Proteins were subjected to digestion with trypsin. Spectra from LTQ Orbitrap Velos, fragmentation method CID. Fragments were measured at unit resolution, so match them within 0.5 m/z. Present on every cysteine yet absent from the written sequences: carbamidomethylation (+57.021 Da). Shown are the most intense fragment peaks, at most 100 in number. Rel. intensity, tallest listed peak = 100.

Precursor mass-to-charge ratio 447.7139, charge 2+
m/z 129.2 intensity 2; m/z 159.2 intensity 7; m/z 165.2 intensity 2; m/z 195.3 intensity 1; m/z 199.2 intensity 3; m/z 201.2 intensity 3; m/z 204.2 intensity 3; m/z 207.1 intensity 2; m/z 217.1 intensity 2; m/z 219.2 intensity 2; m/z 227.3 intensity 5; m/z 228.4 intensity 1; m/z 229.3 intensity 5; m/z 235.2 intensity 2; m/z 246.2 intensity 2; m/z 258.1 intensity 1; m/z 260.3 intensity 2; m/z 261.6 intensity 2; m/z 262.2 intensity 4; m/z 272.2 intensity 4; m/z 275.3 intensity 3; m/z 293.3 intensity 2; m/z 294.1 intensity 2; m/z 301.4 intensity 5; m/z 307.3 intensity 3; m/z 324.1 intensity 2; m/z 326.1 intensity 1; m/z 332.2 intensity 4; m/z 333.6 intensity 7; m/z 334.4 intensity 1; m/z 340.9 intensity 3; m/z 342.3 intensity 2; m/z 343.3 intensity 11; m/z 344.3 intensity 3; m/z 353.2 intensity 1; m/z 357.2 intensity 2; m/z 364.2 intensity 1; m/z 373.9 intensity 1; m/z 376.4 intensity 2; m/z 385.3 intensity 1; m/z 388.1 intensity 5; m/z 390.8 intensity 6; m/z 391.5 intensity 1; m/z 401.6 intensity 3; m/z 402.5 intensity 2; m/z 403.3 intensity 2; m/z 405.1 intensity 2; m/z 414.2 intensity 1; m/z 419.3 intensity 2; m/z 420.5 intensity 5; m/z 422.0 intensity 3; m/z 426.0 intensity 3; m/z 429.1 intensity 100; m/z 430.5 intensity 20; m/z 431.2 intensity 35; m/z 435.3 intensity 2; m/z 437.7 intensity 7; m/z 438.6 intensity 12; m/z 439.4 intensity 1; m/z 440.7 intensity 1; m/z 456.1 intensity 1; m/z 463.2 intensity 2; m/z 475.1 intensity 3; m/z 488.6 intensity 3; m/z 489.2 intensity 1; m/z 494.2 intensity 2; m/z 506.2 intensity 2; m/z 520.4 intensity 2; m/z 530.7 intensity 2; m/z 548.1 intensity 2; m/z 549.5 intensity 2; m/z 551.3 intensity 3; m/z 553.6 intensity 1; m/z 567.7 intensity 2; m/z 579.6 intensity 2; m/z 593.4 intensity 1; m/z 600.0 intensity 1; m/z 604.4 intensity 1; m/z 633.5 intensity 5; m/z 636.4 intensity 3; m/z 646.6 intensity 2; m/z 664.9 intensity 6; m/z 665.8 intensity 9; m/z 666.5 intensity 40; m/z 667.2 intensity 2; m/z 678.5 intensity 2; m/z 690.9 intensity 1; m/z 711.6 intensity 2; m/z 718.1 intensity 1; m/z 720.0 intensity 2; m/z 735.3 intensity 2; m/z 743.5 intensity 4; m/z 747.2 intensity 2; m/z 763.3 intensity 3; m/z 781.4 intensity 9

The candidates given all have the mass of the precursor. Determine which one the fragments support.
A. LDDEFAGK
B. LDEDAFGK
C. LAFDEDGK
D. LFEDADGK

(A)

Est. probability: 98%
Peaks accounted for: y2 +GK at 204.2, y3 +A at 275.3, y5 +EF at 551.3, y6 +D at 666.5, y7 +D at 781.4, b2 +LD at 229.3, a2 at 201.2, p-H2O++ at 438.6